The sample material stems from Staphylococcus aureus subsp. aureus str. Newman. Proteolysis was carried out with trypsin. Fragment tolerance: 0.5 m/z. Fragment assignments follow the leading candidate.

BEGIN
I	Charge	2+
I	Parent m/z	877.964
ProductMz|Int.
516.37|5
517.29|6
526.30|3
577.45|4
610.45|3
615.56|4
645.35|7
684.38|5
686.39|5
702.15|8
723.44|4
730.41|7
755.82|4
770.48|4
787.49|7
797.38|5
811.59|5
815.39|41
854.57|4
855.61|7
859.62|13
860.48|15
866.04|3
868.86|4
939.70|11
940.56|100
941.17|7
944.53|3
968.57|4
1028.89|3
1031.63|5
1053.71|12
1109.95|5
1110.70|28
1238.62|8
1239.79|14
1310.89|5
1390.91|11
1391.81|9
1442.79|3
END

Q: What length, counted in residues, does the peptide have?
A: 17 residues in total.

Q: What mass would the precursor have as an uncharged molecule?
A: 1753.913 Da, i.e. (m/z − 1.00728) × 2.

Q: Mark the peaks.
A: y5 at 517.29, y7 +NV at 730.41, y9 +PI at 940.56, y10 +L at 1053.71, y11 +G at 1110.70, y12 +E at 1239.79, b5 at 516.37, b6 +E at 645.35, b8 +GL at 815.39, b12 at 1238.62, b14 +GF at 1442.79, b7-H2O at 684.38, b8-H2O at 797.38, a8 at 787.49

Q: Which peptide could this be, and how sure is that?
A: MLEAAEGLPINVGFTGK[Label:13C(6)15N(2)]
Posterior probability: 0.99

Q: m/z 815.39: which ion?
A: It is b8 at m/z 815.39: the first 8 residues (MLEAAEGL), charge 1+.

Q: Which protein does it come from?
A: Urease subunit alpha (ureC, A6QJD0), residues 184 to 200.

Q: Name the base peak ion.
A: The identity of the m/z 940.56 peak is y9: the last 9 residues (PINVGFTGK), charge 1+.

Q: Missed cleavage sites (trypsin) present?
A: No, none.